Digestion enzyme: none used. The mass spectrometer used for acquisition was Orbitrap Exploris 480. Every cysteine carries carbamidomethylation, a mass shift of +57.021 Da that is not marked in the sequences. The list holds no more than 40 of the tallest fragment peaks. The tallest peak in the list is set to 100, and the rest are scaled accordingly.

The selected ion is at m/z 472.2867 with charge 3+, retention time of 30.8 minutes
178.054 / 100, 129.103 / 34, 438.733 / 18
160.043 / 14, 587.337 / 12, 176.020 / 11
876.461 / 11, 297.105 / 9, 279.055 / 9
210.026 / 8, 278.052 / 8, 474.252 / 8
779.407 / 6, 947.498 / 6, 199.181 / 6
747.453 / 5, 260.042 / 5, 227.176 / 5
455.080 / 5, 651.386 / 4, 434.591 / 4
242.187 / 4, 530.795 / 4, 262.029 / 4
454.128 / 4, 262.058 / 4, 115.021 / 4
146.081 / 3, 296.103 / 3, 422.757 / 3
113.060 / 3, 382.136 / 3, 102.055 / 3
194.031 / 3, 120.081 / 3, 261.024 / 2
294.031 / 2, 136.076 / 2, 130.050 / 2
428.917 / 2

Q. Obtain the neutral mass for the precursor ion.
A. Evaluating 3 × (m/z − 1.00728) gives 1413.838 Da.

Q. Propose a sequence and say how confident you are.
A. IKIIAPPERKYS
Posterior probability: 99%
Runners-up: none

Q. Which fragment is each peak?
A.
102.055  immonium E
136.076  immonium Y
242.187  b(2)
434.591  y(11)^3+
438.733  y(7)^2+
474.252  y(8)^2+
530.795  y(9)^2+
587.337  y(10)^2+
651.386  y(11)^2+
779.407  y(6)
876.461  y(7)
947.498  y(8)